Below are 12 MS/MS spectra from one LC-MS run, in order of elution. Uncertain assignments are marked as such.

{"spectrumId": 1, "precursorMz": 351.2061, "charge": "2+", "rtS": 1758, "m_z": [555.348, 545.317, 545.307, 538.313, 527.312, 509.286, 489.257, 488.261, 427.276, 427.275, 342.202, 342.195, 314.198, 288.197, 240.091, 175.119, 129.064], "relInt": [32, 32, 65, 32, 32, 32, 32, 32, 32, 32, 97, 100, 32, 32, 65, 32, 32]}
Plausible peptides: unidentified

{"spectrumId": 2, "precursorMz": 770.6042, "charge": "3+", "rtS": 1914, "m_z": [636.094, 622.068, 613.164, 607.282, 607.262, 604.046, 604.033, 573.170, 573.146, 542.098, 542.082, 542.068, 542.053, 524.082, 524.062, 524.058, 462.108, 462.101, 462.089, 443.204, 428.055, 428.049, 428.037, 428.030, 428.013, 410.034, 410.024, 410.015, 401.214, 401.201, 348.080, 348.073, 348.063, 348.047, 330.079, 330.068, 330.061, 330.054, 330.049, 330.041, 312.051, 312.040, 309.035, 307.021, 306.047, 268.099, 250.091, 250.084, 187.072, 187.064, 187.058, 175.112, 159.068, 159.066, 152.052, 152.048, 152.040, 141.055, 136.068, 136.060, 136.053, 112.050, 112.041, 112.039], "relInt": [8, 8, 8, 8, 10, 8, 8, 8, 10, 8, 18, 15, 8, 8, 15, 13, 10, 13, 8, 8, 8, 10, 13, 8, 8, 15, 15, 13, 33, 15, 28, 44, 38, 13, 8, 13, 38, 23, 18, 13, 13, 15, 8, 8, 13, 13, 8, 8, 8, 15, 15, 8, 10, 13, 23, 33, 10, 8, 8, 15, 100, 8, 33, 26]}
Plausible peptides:
  GEEGGGDDS(ph)DADS(ph)DGGGRDPER | 35%
Marked peaks:
b2	187.072
y3	401.214
y12-98^2	607.262

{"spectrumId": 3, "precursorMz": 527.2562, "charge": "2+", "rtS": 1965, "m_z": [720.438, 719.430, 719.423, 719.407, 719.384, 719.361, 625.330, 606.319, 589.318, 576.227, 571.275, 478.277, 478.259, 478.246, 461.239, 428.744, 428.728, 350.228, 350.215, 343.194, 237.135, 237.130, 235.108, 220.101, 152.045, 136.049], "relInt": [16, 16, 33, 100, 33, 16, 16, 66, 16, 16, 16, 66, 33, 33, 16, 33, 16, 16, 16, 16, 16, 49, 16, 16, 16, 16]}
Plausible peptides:
  VHLQPHS(ph)R | 70%
Marked peaks:
b2	237.135
b3	350.215
y7-98^2	428.728
y4-98	478.246
p-98^2	478.259
b4	478.277
y4	576.227
y5-98	606.319
y6-98	719.384

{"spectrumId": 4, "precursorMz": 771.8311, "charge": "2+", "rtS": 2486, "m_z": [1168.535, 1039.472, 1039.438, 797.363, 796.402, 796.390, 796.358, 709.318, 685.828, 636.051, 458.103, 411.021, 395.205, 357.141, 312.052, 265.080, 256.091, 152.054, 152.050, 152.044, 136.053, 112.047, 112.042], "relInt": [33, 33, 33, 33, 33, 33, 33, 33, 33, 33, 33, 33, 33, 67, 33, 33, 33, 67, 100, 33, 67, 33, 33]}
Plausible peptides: no confident match

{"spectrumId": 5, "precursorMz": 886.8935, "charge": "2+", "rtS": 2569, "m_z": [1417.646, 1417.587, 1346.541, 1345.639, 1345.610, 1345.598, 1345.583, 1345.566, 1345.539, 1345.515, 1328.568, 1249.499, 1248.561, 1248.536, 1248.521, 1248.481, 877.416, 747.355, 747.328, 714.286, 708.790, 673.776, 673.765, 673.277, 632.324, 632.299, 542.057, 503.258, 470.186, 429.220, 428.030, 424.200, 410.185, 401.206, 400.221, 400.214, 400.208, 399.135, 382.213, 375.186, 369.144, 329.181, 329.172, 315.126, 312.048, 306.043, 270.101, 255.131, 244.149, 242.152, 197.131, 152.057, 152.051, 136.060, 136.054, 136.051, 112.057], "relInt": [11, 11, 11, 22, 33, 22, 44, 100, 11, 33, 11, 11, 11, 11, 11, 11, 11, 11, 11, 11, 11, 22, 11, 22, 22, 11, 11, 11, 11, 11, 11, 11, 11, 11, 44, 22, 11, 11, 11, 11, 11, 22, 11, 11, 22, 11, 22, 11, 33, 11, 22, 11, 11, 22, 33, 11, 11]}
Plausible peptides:
  GEGLAPGEDAEDEGAGGNK | 85%
Marked peaks:
y6	503.258
y7	632.299
y14^2	673.277
y14^2 13C	673.776
y15^2	708.790
y8	747.328
y13	1248.481
y14	1345.539

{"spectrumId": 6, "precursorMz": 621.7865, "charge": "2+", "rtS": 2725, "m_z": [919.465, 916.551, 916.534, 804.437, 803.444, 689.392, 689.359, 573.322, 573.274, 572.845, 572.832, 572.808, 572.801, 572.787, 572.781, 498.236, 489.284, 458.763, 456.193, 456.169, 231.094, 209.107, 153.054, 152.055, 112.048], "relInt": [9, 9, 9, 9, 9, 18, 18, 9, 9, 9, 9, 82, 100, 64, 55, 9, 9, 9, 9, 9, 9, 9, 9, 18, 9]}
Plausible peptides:
  S(ph)RDDLSNLSR | 75%
Marked peaks:
y4	489.284
p-98^2	572.787
y6	689.392
y7	804.437
y8	919.465

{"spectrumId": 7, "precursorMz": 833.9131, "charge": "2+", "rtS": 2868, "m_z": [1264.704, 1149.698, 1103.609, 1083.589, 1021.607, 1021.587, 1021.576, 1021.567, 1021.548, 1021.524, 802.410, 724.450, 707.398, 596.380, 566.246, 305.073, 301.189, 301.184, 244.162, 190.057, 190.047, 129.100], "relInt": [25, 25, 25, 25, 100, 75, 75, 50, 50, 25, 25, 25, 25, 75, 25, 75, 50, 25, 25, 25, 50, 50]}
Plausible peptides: no confident match

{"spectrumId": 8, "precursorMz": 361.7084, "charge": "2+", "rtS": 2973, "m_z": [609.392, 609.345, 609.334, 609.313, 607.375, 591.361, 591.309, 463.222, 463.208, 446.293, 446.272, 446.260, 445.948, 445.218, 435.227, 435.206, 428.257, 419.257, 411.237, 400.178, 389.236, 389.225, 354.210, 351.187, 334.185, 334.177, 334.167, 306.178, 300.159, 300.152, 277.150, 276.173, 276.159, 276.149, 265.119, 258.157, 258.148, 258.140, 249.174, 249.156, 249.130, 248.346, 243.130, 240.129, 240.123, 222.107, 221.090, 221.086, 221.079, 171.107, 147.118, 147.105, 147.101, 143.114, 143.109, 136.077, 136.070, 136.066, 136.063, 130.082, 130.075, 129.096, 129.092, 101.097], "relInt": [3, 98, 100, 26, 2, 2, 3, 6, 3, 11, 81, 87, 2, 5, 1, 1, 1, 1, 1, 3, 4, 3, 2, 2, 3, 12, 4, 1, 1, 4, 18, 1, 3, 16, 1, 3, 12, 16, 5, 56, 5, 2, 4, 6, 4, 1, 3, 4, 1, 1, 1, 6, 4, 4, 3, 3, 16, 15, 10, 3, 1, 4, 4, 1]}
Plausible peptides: no reliable match

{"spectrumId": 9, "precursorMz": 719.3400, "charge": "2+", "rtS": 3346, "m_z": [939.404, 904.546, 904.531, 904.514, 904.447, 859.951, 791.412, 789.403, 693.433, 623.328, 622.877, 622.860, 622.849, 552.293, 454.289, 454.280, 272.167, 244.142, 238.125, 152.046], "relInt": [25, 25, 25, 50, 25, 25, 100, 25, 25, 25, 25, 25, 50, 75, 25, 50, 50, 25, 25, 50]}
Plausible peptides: not identified

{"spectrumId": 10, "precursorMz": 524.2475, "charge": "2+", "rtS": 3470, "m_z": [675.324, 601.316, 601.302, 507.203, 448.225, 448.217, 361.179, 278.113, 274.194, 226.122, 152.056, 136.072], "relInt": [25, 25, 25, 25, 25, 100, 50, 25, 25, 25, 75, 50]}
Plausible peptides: none found

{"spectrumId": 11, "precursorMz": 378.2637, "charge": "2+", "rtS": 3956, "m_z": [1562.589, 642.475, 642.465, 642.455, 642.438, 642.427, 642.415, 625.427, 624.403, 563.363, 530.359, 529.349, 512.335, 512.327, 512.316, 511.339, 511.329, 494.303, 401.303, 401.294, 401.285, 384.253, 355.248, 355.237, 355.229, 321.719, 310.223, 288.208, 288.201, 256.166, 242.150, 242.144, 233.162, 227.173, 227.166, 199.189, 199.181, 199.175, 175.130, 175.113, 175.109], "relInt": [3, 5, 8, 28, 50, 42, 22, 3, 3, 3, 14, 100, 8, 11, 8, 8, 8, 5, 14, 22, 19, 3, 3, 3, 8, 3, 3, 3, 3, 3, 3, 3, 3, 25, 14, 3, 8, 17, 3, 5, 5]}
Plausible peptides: unidentified

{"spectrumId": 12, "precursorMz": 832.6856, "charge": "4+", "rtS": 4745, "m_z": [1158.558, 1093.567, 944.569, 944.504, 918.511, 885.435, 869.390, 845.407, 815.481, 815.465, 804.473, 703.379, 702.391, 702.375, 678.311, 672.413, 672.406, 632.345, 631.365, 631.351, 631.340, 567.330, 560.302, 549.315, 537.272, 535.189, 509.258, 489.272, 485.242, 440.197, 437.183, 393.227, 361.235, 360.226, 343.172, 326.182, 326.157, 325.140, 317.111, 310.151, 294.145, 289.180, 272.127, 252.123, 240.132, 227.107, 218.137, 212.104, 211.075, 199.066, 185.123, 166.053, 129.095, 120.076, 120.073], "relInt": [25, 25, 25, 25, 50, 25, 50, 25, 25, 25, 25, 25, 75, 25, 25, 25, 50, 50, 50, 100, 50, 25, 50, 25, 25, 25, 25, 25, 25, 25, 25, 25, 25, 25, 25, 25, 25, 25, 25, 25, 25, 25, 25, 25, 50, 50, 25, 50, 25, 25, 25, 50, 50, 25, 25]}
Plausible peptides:
  KGS(ph)AQIFGFFGKKPEPAGPTEEEIAAAEAAAK | 90%
Marked peaks:
b4-98	326.182
y4	360.226
y5	489.272
b5-17	535.189
y11^2	537.272
y6	560.302
b6-98	567.330
y7	631.340
y8	702.375
y21^3	703.379
y9	815.465
b8	869.390
y10	944.504

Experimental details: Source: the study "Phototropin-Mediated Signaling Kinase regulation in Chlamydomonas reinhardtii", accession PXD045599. Organism of origin: Chlamydomonas reinhardtii. Peptides were produced with trypsin as the protease. For these measurements the instrument was TripleTOF 5600.